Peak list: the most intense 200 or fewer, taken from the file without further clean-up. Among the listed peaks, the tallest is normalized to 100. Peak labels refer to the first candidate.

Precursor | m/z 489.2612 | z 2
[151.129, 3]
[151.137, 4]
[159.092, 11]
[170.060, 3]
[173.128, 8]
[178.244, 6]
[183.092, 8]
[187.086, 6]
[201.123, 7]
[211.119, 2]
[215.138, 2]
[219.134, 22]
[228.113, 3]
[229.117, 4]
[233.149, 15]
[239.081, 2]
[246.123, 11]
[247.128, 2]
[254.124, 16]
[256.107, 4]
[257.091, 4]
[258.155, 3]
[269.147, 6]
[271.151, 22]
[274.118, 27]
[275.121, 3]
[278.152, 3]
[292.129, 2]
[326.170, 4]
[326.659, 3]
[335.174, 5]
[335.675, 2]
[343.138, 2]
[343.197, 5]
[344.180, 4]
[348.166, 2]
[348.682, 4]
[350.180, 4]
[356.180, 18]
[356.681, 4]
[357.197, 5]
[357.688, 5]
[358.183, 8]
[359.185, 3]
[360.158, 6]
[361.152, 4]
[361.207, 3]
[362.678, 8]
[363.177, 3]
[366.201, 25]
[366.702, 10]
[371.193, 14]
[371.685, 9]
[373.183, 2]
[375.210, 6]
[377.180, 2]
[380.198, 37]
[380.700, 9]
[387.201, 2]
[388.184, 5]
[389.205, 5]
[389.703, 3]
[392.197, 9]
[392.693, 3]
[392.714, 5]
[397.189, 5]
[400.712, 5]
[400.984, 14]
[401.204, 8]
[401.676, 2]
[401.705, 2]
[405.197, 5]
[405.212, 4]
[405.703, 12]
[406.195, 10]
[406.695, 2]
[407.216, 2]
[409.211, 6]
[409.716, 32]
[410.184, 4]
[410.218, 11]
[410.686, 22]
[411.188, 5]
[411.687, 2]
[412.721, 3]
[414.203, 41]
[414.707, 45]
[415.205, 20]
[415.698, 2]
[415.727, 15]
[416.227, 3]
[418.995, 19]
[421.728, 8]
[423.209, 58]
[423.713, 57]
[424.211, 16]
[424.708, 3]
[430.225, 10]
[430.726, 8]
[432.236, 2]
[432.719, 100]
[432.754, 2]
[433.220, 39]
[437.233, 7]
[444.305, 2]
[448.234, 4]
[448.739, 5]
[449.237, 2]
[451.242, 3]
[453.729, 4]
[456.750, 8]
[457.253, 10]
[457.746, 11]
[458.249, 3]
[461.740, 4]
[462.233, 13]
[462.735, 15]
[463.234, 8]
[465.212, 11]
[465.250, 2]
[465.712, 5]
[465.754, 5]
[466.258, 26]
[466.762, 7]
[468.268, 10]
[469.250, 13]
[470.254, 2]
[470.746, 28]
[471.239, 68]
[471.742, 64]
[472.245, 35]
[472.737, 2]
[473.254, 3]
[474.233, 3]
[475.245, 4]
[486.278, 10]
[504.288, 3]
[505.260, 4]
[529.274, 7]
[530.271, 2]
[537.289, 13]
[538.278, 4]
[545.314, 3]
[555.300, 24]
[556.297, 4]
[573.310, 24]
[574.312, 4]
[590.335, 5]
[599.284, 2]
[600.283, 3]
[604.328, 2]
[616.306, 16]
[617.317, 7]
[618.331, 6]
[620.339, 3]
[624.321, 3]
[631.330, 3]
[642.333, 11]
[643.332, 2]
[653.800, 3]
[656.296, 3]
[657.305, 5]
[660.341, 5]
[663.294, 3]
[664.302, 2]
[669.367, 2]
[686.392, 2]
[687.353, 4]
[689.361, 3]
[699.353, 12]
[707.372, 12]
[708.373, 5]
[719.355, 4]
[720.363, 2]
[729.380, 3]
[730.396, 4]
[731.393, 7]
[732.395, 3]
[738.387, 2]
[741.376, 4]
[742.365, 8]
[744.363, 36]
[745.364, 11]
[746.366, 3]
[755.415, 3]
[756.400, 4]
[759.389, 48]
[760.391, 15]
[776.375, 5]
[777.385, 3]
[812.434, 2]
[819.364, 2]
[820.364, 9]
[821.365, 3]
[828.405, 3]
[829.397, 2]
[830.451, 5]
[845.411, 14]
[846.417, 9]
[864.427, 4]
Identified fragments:
y2 +SL	219.134
y3 +W	405.212
y5 +KS	620.339
y6 +S	707.372
y7++ +R	432.236
b2 +NR	271.151
b3 +S	358.183
b4 +K	486.278
b5 +S	573.310
b6 +W	759.389
b6++	380.198
y2-H2O	201.123
y3-H2O	387.201
y4-H2O	474.233
y6-H2O	689.361
b2-NH3	254.124
b4-H2O	468.268
b4-NH3	469.250
b5-H2O	555.300
b5-H2O++	278.152
b6-H2O	741.376
b6-NH3	742.365
b6-H2O++	371.193
b6-NH3++	371.685
b7-H2O	828.405
b7-NH3	829.397
b7-H2O++	414.707
a5	545.314
a6	731.393
internal SWS-H2O	343.138
internal SWS	361.152
imm. W	159.092
b3 isotope	359.185
b6++ isotope	380.700
b7-H2O++ isotope	415.205
b4-NH3 isotope	470.254
b5 isotope	574.312
y6 isotope	708.373
a6 isotope	732.395
b6 isotope	760.391
Assignment: NRSKSWSL
Assignment confidence: high, 99%
Modified residues: none; Molecular formula: C42H68N14O13; Calculated mass: 976.5090 Da; Explained intensity: 24%; Source protein: E3 ubiquitin-protein ligase TRIM68 (TRIM68, Q6AZZ1); Residues: 268-275; Species: Homo sapiens; Neutral mass: 976.508 Da; Residues whose order the peaks leave open: S7-L8

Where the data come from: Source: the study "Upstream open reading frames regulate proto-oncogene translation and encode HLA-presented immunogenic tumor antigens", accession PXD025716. Organism(s): Homo sapiens. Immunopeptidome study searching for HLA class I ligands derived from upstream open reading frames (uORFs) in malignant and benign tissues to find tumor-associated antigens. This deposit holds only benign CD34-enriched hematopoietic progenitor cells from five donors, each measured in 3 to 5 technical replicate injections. The sample: material: CD34-enriched hematopoietic progenitor cells from mobilized blood; clinical group: benign (no hematological malignancy); extract: HLA class I peptides (W6/32 immunoaffinity); method: nano-LC-MS/MS, Orbitrap Fusion Lumos, CID, positive. Undigested sample; no protease applied. The method of fragmentation was CID.